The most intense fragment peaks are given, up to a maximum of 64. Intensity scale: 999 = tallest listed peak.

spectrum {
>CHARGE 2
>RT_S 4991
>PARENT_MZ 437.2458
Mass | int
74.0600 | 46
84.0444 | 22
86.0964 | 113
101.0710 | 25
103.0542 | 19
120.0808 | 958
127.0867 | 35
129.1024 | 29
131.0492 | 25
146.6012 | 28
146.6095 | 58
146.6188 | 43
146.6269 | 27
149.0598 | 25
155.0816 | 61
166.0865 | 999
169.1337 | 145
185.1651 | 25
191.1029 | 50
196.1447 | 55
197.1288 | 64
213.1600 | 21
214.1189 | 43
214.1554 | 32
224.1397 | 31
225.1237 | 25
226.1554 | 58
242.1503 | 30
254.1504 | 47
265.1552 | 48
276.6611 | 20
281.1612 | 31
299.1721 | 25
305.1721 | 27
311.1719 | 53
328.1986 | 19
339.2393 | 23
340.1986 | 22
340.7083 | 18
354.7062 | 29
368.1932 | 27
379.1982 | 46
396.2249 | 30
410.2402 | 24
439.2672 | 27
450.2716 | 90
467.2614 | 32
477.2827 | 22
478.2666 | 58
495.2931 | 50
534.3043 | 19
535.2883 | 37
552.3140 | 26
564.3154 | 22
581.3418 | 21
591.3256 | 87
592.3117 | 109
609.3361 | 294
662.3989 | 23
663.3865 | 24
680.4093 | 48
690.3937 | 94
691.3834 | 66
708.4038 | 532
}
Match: QLGPVGGVF
Probability correct: 99%
Mods: none
Theoretical neutral mass: 872.4756 Da
Mass error: +1.7 ppm
Intensity explained: 83%
Backbone bonds with an ion: 7 of 8
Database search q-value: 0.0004
Source protein: Fatty acid synthase (FASN, P49327)
Organism: Homo sapiens
Neutral mass: 872.477 Da
Assignments:
mz,ion
166.09,y1
265.16,y2
379.20,y4
478.27,y5
242.15,b2
299.17,b3
396.22,b4
495.29,b5
552.31,b6
609.34,b7
708.40,b8
224.14,b2-H2O
225.12,b2-NH3
281.16,b3-H2O
477.28,b5-H2O
534.30,b6-H2O
535.29,b6-NH3
591.33,b7-H2O
592.31,b7-NH3
690.39,b8-H2O
691.38,b8-NH3
101.07,a1
214.16,a2
581.34,a7
680.41,a8
127.09,GP-CO internal
155.08,GP internal
169.13,PV-CO internal
197.13,PV internal
214.12,VGG internal
254.15,GPV internal
311.17,GPVG internal
410.24,PVGGV internal
84.04,immonium Q-NH3
86.10,immonium L/I
120.08,immonium F

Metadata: The sample was sourced from Homo sapiens. Sample details: run type: fraction series; strain: SK-N-MC expressing HLA-A*02:01; material: cells; health: Ewing sarcoma; treatment: interferon gamma; dose: 100 IU/mL; time: 24 h; extract: HLA class I peptides (bb7.2 immunoprecipitation); fraction: 3. The spectra come from peptides that were not subjected to protease digestion. For these measurements the instrument was Orbitrap Fusion and fragmentation was done by HCD.